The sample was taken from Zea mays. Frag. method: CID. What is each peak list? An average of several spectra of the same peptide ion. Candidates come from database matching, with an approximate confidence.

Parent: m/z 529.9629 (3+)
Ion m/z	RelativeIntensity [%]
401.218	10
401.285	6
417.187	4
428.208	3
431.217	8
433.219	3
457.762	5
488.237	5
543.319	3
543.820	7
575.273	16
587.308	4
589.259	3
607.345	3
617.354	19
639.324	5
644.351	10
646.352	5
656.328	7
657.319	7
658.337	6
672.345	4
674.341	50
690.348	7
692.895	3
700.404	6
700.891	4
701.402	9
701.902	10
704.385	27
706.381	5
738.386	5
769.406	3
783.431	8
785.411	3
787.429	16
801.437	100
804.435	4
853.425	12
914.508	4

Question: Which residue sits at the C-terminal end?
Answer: R = arginine.

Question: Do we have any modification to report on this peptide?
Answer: Nope.

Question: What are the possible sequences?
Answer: DKPSFVIPSSELLR - firm

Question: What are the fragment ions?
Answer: [(801.437, "y7"), (674.341, "b6"), (704.385, "y6"), (617.354, "y5"), (575.273, "b5"), (787.429, "b7"), (401.218, "y7(2+)"), (783.431, "y7-H2O"), (431.217, "internal PSFV"), (657.319, "b6-NH3"), (656.328, "b6-H2O"), (401.285, "y3"), (646.352, "a6"), (457.762, "y8(2+)"), (914.508, "y8"), (417.187, "internal SSEL"), (769.406, "b7-H2O"), (428.208, "b4")]